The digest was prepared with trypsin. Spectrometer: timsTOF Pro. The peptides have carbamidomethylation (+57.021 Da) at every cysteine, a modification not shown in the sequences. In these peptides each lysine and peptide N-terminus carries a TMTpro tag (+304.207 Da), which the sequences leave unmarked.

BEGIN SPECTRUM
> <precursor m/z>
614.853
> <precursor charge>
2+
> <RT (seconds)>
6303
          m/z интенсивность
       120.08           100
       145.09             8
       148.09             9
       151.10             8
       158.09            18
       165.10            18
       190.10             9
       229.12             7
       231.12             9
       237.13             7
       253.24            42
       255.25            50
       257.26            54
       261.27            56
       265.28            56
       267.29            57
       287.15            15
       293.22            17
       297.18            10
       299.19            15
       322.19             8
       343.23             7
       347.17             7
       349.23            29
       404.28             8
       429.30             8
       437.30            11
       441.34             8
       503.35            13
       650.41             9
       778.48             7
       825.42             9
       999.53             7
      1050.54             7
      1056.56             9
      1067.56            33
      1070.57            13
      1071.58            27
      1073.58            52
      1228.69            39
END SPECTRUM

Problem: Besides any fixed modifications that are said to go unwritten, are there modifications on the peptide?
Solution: No, nothing to report.

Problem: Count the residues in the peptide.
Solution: Residues: 7.

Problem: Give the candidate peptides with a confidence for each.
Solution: VVFQEFR
Probability correct: 99%

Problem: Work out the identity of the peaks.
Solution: 120.08 (imm. F) | 1228.69 (prec+) | 158.09 (y1-NH3+) | 503.35 (b2+) | 825.42 (y6+) | 650.41 (b3+) | 404.28 (b1+) | 322.19 (y2+) | 778.48 (b4+)